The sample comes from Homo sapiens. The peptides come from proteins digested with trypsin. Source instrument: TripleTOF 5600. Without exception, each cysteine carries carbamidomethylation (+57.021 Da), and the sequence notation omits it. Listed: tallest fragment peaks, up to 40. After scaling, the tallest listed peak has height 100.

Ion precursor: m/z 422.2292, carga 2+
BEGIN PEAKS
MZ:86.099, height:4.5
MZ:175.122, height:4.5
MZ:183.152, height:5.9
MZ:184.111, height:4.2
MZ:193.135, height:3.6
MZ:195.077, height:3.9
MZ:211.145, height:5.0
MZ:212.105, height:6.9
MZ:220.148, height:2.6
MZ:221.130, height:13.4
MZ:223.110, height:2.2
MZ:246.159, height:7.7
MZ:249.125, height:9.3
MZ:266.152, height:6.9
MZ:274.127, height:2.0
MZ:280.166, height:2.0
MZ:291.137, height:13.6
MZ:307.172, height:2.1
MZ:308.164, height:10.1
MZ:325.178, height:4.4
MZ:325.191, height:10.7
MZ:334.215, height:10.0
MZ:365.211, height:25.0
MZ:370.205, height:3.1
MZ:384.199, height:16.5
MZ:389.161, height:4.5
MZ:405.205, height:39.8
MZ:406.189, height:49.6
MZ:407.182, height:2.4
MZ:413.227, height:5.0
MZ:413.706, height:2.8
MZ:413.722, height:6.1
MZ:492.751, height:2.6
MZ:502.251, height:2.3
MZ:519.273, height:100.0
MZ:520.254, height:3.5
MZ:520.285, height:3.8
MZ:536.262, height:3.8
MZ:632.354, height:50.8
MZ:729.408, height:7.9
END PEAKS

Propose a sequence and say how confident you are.
NPLICAR (99%)

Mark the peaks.
Imm-L/I 86.099
y1 175.122
PL-CO internal 183.152
a2 184.111
b2-NH3 195.077
PL internal 211.145
b2 212.105
y2 246.159
b3-H2O 307.172
b3-NH3 308.164
b3 325.191
y6++ 365.211
y3-NH3 389.161
y3 406.189
precursor-H2O++ 413.227
precursor-NH3++ 413.722
y4-NH3 502.251
y4 519.273
y5 632.354
y6 729.408

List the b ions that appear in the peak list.
b2 and b3.

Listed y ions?
y1, y2, y3, y4, y5 and y6.

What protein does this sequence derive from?
Fibulin-2 (FBLN2, P98095), residues 839 to 845.

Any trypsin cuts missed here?
There are none.